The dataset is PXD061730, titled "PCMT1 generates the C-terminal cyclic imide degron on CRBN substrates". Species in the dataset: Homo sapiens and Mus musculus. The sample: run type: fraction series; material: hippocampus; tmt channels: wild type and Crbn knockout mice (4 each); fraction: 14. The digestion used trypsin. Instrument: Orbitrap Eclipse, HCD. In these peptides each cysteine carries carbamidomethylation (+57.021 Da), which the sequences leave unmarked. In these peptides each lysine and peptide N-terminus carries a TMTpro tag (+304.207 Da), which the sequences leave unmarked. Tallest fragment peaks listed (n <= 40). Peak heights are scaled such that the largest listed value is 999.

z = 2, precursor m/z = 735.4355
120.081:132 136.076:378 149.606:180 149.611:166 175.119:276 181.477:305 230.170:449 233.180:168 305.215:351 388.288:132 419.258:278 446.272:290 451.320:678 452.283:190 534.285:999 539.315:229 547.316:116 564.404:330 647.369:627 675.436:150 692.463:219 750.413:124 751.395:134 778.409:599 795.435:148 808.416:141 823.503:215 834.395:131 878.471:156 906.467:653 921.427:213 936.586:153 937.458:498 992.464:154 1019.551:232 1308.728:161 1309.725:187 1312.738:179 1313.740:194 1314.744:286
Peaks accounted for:
mz,ion
451.32,y1 +K
564.40,y2 +L
692.46,y3 +Q
823.50,y4 +M
936.59,y5 +L
419.26,b1 +N
534.29,b2 +D
647.37,b3 +L
778.41,b4 +M
906.47,b5 +Q
1019.55,b6 +L
675.44,y3-NH3
750.41,a4
878.47,a5
305.22,intact tag
Suggested sequence: NDLMQLK, very high
Molecular formula: C52[13C]14H114N12[15N]4O18S
Explained intensity: 51%
Precursor neutral mass: 1468.856 Da
Stretches of unproven order: none
Probably mixed in: FSPDGELYASGSEDGTLR [z=3] - y1 175.12, y4 446.27, b2 539.32, b4 751.40, b5 808.42, y8 834.40, y9 921.43, b6 937.46, y10 992.46